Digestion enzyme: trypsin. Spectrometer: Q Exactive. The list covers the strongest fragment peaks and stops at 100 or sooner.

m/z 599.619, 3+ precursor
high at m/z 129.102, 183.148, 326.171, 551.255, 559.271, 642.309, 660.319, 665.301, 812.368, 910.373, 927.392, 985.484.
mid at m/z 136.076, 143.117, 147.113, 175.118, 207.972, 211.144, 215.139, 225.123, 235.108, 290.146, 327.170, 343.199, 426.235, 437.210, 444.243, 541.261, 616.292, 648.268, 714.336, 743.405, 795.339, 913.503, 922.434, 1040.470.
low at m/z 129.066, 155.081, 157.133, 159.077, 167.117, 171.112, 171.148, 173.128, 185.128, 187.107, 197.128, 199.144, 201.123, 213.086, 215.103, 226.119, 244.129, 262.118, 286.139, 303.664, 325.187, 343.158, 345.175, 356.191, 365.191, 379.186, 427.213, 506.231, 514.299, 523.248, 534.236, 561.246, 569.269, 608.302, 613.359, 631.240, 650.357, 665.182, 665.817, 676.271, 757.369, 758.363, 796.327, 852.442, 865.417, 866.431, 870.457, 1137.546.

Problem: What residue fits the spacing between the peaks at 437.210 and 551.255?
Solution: The distance between the peaks is 114.045, which fits the residue mass of asparagine (N), 114.043.

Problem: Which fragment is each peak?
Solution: 290.146: y2; 437.210: y3; 551.255: y4; 665.301: y5; 812.368: y6; 927.392: y7; 1040.470: y8; 1137.546: y9; 569.269: y9++; 244.129: b2; 343.199: b3; 444.243: b4; 559.271: b5; 660.319: b6; 757.369: b7; 379.186: b7++; 870.457: b8; 985.484: b9; 534.236: y4-NH3; 648.268: y5-NH3; 795.339: y6-NH3; 910.373: y7-NH3; 226.119: b2-H2O; 325.187: b3-H2O; 326.171: b3-NH3; 426.235: b4-H2O; 427.213: b4-NH3; 541.261: b5-H2O; 642.309: b6-H2O; 852.442: b8-H2O; 173.128: int(VT-CO); 183.148: int(PL-CO); 187.107: int(DV-CO); 201.123: int(VT); 211.144: int(PL); 215.103: int(DV); 262.118: int(FN)

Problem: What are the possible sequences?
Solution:
1. KDVTDTPLDFNNFRD	very high, 99%

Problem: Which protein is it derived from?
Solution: Nucleotide-binding protein DM43_5376 (DM43_5376, A0AA89CEC2, Burkholderia cepacia), residues 147 to 161; the same sequence is also encoded elsewhere (other genes: 7).

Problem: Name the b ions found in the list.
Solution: b2, b3, b4, b5, b6, b7, b8 and b9.

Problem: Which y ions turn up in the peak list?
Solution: y2, y3, y4, y5, y6, y7, y8 and y9.

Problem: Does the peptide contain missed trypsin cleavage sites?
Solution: Yes, 2; the enzyme did not cut after K1 and R14.